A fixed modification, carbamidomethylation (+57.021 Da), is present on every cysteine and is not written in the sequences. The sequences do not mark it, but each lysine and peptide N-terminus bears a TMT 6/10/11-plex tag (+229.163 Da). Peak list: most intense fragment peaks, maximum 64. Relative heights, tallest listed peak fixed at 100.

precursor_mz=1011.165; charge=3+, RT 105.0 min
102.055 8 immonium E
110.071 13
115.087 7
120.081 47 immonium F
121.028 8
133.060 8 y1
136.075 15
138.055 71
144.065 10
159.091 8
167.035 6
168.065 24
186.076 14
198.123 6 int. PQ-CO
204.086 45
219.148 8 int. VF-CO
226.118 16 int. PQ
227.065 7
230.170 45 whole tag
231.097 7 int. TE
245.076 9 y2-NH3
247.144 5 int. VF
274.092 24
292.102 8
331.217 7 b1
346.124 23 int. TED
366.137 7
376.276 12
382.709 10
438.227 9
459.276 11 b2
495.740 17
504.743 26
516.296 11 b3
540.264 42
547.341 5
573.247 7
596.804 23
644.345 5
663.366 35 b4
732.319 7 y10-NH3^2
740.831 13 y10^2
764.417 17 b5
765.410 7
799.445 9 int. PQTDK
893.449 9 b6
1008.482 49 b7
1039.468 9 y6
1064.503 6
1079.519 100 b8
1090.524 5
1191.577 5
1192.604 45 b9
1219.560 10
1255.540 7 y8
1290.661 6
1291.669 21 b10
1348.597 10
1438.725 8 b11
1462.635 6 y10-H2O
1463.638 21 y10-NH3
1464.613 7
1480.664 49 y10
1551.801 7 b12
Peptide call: TQGFTEDAIVFLPQTDKCMEEN
Chance of being right: 0.99
Modifications: only the fixed ones
Share of listed intensity explained: 56%
Cleavages seen: 15 of 21
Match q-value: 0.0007
Observed mass: 3030.473 Da
Order not shown by the fragments: P13-Q14, T15-D16, K17-E21

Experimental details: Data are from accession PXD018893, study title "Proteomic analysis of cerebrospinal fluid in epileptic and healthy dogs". The origin of the sample is Canis lupus familiaris. The sample: material: cerebrospinal fluid. The sample was digested using trypsin. Tandem mass spectra were obtained on Q Exactive Plus.